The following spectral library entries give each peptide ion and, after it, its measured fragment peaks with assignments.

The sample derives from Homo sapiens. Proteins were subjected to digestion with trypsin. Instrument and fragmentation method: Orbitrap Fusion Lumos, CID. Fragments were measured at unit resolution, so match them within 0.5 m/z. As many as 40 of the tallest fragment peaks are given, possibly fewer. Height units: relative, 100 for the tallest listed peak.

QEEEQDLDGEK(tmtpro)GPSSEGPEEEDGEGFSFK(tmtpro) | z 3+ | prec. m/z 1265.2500
m/z 451.4 (I=15) (y1)
m/z 598.4 (I=14) (y2)
m/z 685.5 (I=30) (y3)
m/z 742.3 (I=14) (b6-NH3)
m/z 832.5 (I=11) (y4)
m/z 838.1 (I=13) (y12²⁺)
m/z 866.6 (I=28) (y13²⁺)
m/z 889.5 (I=44) (y5)
m/z 890.5 (I=25) (y5 M+1)
m/z 969.4 (I=13) (b8-H2O)
m/z 977.5 (I=40)
m/z 1066.7 (I=29) (y17²⁺)
m/z 1075.6 (I=59) (y7)
m/z 1076.6 (I=33) (y7 M+1)
m/z 1095.3 (I=58) (y18²⁺)
m/z 1190.6 (I=21) (y8)
m/z 1191.6 (I=16) (y8 M+1)
m/z 1221.5 (I=12)
m/z 1247.6 (I=25)
m/z 1302.7 (I=13)
m/z 1311.5 (I=42) (y19²⁺)
m/z 1319.6 (I=14) (y9)
m/z 1320.6 (I=12) (y9 M+1)
m/z 1351.4 (I=17)
m/z 1360.3 (I=19) (b22²⁺)
m/z 1395.5 (I=12)
m/z 1404.5 (I=100) (y21²⁺)
m/z 1405.2 (I=26)
m/z 1448.6 (I=13) (y10)
m/z 1453.7 (I=15)
m/z 1461.9 (I=40) (y22²⁺)
m/z 1462.7 (I=14)
m/z 1518.6 (I=26) (y23²⁺)
m/z 1576.0 (I=13) (y24²⁺)
m/z 1588.7 (I=32) (b11-NH3)
m/z 1589.7 (I=29) (b11-NH3 M+1)
m/z 1645.7 (I=17) (b12-NH3)
m/z 1646.7 (I=12) (b12-NH3 M+1)
m/z 1731.7 (I=16) (y13)
m/z 1732.7 (I=23)
Confidence: 0.99

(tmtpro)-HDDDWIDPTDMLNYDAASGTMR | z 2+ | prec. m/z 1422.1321
m/z 557.3 (I=5) (b2)
m/z 672.4 (I=10) (b3)
m/z 693.3 (I=15) (y7)
m/z 694.4 (I=5) (y7 M+1)
m/z 787.3 (I=18) (b4)
m/z 788.3 (I=7) (b4 M+1)
m/z 808.4 (I=4) (y8)
m/z 809.3 (I=3)
m/z 971.4 (I=3) (y9)
m/z 972.3 (I=4)
m/z 973.4 (I=9) (b5)
m/z 974.4 (I=5) (b5 M+1)
m/z 1085.5 (I=6) (y10)
m/z 1086.5 (I=13) (b6)
m/z 1087.5 (I=6) (b6 M+1)
m/z 1183.5 (I=5) (b7-H2O)
m/z 1184.5 (I=3)
m/z 1198.5 (I=4) (y11)
m/z 1200.5 (I=4)
m/z 1201.5 (I=88) (b7)
m/z 1202.5 (I=67) (b7 M+1)
m/z 1203.4 (I=10)
m/z 1268.0 (I=5)
m/z 1322.7 (I=7)
m/z 1329.5 (I=22) (y12)
m/z 1330.6 (I=20) (y12 M+1)
m/z 1331.6 (I=6)
m/z 1404.7 (I=5)
m/z 1514.6 (I=14) (b10)
m/z 1515.6 (I=11) (b10 M+1)
m/z 1625.6 (I=7) (y15-NH3)
m/z 1626.7 (I=3) (y15-NH3 M+1)
m/z 1642.6 (I=65) (y15)
m/z 1643.7 (I=100)
m/z 1644.6 (I=31)
m/z 1645.6 (I=7)
m/z 1757.7 (I=7) (y16)
m/z 1758.7 (I=12) (b12)
m/z 1759.6 (I=8) (b12 M+1)
m/z 1871.7 (I=4)
Confidence: 0.99